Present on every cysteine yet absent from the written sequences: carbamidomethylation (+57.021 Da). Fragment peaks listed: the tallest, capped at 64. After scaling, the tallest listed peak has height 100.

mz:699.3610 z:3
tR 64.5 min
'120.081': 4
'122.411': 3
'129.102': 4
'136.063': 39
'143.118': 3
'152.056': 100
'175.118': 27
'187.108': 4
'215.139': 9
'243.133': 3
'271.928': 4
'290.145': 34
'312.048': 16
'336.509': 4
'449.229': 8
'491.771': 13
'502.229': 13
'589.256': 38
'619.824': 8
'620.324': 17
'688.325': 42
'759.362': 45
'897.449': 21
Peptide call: LELGHLSM[+15.9949]LLDVAVSPDDR
Assignment confidence: 99%
Modified residues: oxidation on M8; Calculated monoisotopic mass: 2095.0620 Da; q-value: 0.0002; Protein: tRNA (guanine-N(7)-)-methyltransferase non-catalytic subunit WDR4 (WDR4, P57081); Neutral mass: 2095.061 Da
Fragment ions:
'120.081': 4 (unknown)
'122.411': 3 (unknown)
'129.102': 4 (unknown)
'136.063': 39 (unknown)
'143.118': 3 (unknown)
'152.056': 100 (unknown)
'175.118': 27 (y1)
'187.108': 4 (int. VS)
'215.139': 9 (a2)
'243.133': 3 (b2)
'271.928': 4 (unknown)
'290.145': 34 (y2)
'312.048': 16 (unknown)
'336.509': 4 (unknown)
'449.229': 8 (b8(2+))
'491.771': 13 (unknown)
'502.229': 13 (y4)
'589.256': 38 (y5)
'619.824': 8 (b11(2+))
'620.324': 17 (unknown)
'688.325': 42 (y6)
'759.362': 45 (y7)
'897.449': 21 (b8)

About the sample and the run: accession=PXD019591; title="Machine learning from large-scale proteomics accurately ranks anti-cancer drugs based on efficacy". The sample under study is from Homo sapiens. The proteins underwent trypsin digestion. MS instrument: Q Exactive Plus.